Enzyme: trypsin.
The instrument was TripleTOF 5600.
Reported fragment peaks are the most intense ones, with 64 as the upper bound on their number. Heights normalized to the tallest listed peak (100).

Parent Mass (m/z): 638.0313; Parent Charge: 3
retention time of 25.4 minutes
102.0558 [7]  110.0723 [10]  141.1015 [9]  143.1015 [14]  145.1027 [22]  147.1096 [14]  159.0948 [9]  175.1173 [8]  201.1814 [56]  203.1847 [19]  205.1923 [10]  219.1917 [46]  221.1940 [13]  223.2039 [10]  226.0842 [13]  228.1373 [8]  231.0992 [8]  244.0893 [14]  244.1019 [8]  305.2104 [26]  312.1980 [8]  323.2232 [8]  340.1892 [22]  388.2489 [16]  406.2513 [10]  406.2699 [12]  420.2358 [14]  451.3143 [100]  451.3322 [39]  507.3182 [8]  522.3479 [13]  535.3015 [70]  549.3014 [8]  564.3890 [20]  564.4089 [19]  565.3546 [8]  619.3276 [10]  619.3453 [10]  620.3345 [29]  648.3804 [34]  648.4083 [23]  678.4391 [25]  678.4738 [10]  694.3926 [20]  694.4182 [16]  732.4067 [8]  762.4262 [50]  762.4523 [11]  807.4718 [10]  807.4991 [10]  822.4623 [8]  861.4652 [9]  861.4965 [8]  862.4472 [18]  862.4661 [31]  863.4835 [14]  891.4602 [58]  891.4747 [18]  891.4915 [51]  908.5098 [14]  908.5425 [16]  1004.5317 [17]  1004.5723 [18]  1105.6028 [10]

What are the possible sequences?
1. [iTRAQ8plex]-TEINELTENLK[iTRAQ8plex] [almost certain, 99%]

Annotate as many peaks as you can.
y1 (451.31); y2 (564.41); y3 (678.44); y4 (807.50); y5 (908.54); b2 (535.30); b3 (648.38); b4 (762.43); b5 (891.47); b6 (1004.57); b7 (1105.60); y5-NH3 (891.49); Imm-E (102.06); cleaved tag (305.21)

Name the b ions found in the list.
b2, b3, b4, b5, b6 and b7.

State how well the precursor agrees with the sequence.
A theoretical m/z of 638.0331 puts the error at -2.8 ppm.